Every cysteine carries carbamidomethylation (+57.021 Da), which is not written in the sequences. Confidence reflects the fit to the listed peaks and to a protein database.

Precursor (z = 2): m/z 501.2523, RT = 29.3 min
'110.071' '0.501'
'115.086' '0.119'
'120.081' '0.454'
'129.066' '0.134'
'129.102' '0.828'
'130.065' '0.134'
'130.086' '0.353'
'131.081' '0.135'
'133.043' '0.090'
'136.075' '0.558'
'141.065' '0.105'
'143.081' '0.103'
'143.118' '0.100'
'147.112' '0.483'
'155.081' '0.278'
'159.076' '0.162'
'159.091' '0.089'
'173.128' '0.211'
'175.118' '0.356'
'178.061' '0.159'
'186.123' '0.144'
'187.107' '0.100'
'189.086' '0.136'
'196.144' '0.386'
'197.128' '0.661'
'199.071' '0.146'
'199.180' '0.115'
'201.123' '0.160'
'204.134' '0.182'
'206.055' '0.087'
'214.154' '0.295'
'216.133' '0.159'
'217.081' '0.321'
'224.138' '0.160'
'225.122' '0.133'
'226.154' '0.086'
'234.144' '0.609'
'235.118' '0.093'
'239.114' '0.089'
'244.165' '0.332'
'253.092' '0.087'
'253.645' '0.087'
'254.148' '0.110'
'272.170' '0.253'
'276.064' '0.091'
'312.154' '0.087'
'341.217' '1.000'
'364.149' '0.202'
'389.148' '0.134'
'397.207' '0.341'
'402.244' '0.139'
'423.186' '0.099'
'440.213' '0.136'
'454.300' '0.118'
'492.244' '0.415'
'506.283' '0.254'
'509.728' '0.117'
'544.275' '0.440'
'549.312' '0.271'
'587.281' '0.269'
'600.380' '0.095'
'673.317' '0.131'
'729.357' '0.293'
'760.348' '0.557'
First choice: QLSEFYSK
Chance of being right: 0.99
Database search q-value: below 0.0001
Protein: 26S proteasome non-ATPase regulatory subunit 2 (PTTT1_LOCUS24839, A0A8J9X3V5)
Position in protein: 487-494
Taxon: Phaeodactylum tricornutum
Residues the ladder does not order: Q1-L2
Matched peaks: 129.102 (y1-H2O), 234.144 (y2), 136.075 (Imm-Y), 760.348 (y6), 147.112 (y1), 120.081 (Imm-F), 544.275 (y4), 492.244 (precursor-H2O²⁺), 130.086 (y1-NH3), 397.207 (y3), 214.154 (a2), 587.281 (b5-H2O), 364.149 (int SEF), 224.138 (b2-H2O), 216.133 (y2-H2O), 440.213 (b4-H2O), 225.122 (b2-NH3), 673.317 (y5), 312.154 (b3-NH3)

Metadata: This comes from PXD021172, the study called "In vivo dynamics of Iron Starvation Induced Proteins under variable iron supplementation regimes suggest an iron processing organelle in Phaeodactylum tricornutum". The sample material stems from Phaeodactylum tricornutum. Sample conditions: material: cells. Protein cleavage by trypsin. Acquired on Q Exactive Plus.